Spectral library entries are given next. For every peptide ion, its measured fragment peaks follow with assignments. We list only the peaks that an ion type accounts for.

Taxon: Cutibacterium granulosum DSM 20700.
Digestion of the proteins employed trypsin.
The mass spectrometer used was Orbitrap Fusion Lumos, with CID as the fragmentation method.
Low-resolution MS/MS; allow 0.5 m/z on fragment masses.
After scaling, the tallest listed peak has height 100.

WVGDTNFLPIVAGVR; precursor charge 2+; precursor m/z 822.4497
258.28	7.6 <a2>
286.15	5.5 <b2>
331.30	10.0 <y3>
402.30	17.9 <y4>
403.34	3.4 <y4 13C>
458.17	6.8 <b4>
501.34	13.5 <y5>
656.29	8.5 <b6-17>
657.31	4.3 <b6-17 13C>
711.44	100.0 <y7>
712.45	53.0 <y7 13C>
803.43	15.6 <b7-17>
813.43	6.5 <prec-18(2+)>
824.52	16.5 <y8>
905.55	3.3 <a8>
915.56	10.0 <b8-18>
916.46	12.3 <b8-17>
917.50	9.0 <b8-17 13C>
933.50	8.5 <b8>
971.69	11.9 <y9>
972.73	6.1 <y9 13C>
1085.67	13.8 <y10>
1086.74	8.0 <y10 13C>
1186.83	7.5 <y11>
1187.71	5.8 <y11 13C>
1242.78	6.3 <b11>
1243.62	4.2 <b11 13C>
1358.78	18.9 <y13>
Reliability: firm

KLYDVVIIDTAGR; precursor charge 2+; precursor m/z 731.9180
387.22	8.3 <y4-17 or b3-18>
404.26	46.3 <y4>
501.38	5.7 <y5-18>
502.33	14.2 <b4-18 or y5-17>
519.33	37.1 <y5>
591.38	13.6 <a5>
601.37	9.3 <b5-18>
619.37	46.4 <b5>
620.40	8.5 <b5 13C>
632.35	73.8 <y6>
633.44	15.5 <y6 13C>
701.41	6.6 <b6-17>
718.47	40.9 <b6>
719.47	6.9 <b6 13C>
723.02	6.1 <prec-18(2+)>
745.50	84.7 <y7>
746.44	15.8 <y7 13C>
831.53	26.9 <b7>
832.56	12.7 <b7 13C>
844.56	100.0 <y8>
845.50	30.6 <y8 13C>
943.67	47.1 <y9>
1058.70	32.6 <y10>
1059.72	41.3 <b9>
1060.69	21.3 <b9 13C>
1221.68	43.3 <y11>
1222.75	31.8 <y11 13C>
1231.71	5.4 <b11>
1334.83	32.8 <y12>
1335.79	16.9 <y12 13C>
Reliability: firm